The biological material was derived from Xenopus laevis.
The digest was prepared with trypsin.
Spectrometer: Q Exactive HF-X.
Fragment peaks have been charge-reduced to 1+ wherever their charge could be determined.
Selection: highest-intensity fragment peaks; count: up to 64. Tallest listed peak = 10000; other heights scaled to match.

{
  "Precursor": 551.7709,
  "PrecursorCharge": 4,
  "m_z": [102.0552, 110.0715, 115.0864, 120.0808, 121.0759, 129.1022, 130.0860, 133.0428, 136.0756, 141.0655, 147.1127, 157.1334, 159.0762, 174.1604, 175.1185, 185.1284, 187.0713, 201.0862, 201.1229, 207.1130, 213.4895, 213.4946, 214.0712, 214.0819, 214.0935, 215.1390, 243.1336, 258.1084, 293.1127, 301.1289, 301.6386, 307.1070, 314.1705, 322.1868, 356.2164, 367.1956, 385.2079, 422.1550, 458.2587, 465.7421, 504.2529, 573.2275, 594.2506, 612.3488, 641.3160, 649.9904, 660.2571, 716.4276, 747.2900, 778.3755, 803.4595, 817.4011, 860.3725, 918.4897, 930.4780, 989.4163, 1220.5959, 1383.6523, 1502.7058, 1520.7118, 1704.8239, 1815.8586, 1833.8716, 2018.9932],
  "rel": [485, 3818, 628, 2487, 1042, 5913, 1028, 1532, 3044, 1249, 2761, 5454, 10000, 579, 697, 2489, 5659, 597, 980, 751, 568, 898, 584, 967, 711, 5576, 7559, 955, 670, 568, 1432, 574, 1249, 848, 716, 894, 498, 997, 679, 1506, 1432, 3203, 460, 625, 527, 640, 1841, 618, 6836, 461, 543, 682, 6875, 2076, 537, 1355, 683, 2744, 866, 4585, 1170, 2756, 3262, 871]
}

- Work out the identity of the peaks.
  102.0552,imm E
110.0715,imm H
129.1022,y1-H2O
130.0860,y1-NH3
136.0756,imm Y
147.1127,y1
159.0762,a2
187.0713,b2
258.1084,b3
314.1705,int ALE
322.1868,int ALH
367.1956,y3
385.2079,int AALE
504.2529,y4
641.3160,y5
778.3755,y6
817.4011,y13^2
1220.5959,y10
1383.6523,y11
1502.7058,y12-H2O
1520.7118,y12
1704.8239,y14
1815.8586,y15-H2O
1833.8716,y15

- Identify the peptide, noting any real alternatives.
  DAALEALHYINTNHHHGYK (prob. 0.99)

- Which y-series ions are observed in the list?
  y1, y3, y4, y5, y6, y10, y11, y12, y13, y14 and y15.